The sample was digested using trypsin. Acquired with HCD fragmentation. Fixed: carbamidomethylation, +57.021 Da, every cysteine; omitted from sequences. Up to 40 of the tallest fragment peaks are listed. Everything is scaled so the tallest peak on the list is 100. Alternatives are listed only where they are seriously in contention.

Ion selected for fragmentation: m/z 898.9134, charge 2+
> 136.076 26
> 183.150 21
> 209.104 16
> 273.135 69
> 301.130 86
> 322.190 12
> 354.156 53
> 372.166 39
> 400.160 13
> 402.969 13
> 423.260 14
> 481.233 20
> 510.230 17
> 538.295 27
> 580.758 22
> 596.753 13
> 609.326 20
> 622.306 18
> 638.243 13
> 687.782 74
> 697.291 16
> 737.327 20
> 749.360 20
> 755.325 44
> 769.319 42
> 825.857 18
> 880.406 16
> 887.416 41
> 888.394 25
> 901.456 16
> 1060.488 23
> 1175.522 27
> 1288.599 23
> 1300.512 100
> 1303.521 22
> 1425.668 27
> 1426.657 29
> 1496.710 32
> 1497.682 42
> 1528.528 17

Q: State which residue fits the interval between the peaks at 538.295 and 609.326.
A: The residue mass of alanine (A) is 71.037, which matches the gap of 71.031.

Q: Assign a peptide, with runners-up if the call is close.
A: {"HYAHIDCPGHADYIK": "confident, 99%"}

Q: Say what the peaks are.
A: 301.13: b2, 687.78: b12^2+, 273.14: a2, 354.16: b3-18, 769.32: b13^2+, 372.17: b3, 1496.71: y13, 1175.52: y10, 1425.67: y12, 538.30: y4, 136.08: imm. Y, 1060.49: y9, 1288.60: y11, 609.33: y5, 737.33: b6, 622.31: b5, 825.86: b14^2+, 209.10: int. AH, 423.26: y3, 322.19: int. AHI

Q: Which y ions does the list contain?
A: y3, y4, y5, y9, y10, y11, y12 and y13.

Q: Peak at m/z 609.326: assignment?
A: That's y5 at m/z 609.326, in other words the last 5 residues (ADYIK), charge 1+.

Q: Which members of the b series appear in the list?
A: b2, b3, b5, b6, b12, b13 and b14.

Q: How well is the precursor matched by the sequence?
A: The error is +1.2 ppm relative to the theoretical m/z of 898.9123.